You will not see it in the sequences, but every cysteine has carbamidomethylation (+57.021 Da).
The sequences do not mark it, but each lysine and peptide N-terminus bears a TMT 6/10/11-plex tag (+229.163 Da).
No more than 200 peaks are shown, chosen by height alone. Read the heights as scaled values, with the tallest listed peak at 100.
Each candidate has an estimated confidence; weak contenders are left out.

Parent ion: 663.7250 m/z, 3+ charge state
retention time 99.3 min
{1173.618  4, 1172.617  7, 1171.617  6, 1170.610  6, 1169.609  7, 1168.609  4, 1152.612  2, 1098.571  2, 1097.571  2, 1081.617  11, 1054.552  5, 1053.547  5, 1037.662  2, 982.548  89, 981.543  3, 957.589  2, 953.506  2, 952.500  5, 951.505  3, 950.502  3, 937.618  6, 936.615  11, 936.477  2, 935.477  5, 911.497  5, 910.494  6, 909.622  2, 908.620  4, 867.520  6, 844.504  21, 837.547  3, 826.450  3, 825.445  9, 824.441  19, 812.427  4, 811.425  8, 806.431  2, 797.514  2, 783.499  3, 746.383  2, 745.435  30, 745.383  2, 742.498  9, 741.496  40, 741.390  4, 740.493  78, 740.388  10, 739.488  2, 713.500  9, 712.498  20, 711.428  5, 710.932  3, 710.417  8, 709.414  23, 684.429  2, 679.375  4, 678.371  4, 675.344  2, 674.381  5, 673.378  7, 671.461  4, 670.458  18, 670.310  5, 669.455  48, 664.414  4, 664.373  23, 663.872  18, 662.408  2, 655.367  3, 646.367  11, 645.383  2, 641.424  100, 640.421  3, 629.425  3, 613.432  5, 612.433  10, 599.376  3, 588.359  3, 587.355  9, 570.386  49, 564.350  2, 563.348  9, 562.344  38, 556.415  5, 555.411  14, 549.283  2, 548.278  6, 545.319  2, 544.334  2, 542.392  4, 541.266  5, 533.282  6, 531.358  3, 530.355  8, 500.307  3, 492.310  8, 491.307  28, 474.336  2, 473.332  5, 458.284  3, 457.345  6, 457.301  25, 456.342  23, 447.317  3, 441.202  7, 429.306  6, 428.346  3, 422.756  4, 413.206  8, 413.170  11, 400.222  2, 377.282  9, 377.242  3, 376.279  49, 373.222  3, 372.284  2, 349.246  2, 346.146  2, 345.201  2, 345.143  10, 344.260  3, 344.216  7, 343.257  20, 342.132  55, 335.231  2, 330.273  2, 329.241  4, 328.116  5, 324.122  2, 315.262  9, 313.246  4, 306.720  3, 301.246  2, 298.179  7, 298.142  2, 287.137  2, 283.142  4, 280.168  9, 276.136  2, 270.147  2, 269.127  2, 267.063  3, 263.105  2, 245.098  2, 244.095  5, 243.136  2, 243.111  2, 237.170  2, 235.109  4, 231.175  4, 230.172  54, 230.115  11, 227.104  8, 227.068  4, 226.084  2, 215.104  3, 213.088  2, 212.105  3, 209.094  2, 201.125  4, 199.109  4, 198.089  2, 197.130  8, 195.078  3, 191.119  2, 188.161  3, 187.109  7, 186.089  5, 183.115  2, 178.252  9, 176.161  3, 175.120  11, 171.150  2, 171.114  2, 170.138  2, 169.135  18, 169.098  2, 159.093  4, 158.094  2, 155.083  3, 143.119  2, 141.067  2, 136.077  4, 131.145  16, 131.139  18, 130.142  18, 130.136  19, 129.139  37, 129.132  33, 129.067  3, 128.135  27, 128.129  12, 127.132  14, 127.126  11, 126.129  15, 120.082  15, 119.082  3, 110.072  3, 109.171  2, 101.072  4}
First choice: IIVGGAPVTQDFADK
Probability: 99%
Formula: C85[13C]8H151N19[15N]2O26
Monoisotopic mass: 1988.1348 Da
Share of listed intensity explained: 51%
Bonds covered: 14 of 14
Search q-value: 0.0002
Protein match: Cobalamin B12-binding domain protein (Dhaf_2641, B8FW55)
Location: 172-186
Species: Desulfitobacterium hafniense
Neutral mass: 1988.153 Da
Peak assignments:
101.072,Q immonium
120.082,F immonium
126.129,reporter
127.126,reporter
127.132,reporter
128.129,reporter
128.135,reporter
129.132,reporter
129.139,reporter
130.136,reporter
130.142,reporter
131.139,reporter
131.145,reporter
186.089,internal GGA
230.172,whole tag
231.175,whole tag 13C
280.168,internal PVT-H2O
283.142,internal GGAP
298.179,internal PVT
315.262,a1
343.257,b1
344.260,b1 13C
345.143,internal TQD
346.146,internal TQD 13C
376.279,y1
377.282,y1 13C
428.346,a2
456.342,b2
457.345,b2 13C
491.307,y2
492.310,y2 13C
541.266,internal PVTQD
544.334,y3-H2O
545.319,y3-NH3
555.411,b3
556.415,b3 13C
562.344,y3
563.348,y3 13C
564.350,y3 13C2
612.433,b4
613.432,b4 13C
669.455,b5
670.458,b5 13C
671.461,b5 13C2
709.414,y4
710.417,y4 13C
712.498,a6
713.500,a6 13C
740.493,b6
741.496,b6 13C
742.498,b6 13C2
806.431,y5-H2O
824.441,y5
825.445,y5 13C
826.450,y5 13C2
837.547,b7
908.620,a8
909.622,a8 13C
935.477,y6-NH3
936.477,y6-NH3 13C
936.615,b8
937.618,b8 13C
952.500,y6
953.506,y6 13C
1037.662,b9
1053.547,y7
1054.552,y7 13C
1152.612,y8
Apparently also in the isolation window: FFTDAVLER (2+), giving y1 175.120, y5 587.355, b4 740.388, b5 811.425, b6 910.494, y8 950.502

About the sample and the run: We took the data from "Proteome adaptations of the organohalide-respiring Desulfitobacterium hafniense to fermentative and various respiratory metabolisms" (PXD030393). Species of origin: Desulfitobacterium hafniense DCB-2. Conditions of this sample: strain: DCB-2; material: cells; extract: OFF-Gel peptide fraction; fraction: 01. The sample was digested using trypsin. Instrument = Orbitrap Fusion Lumos; fragmentation = HCD.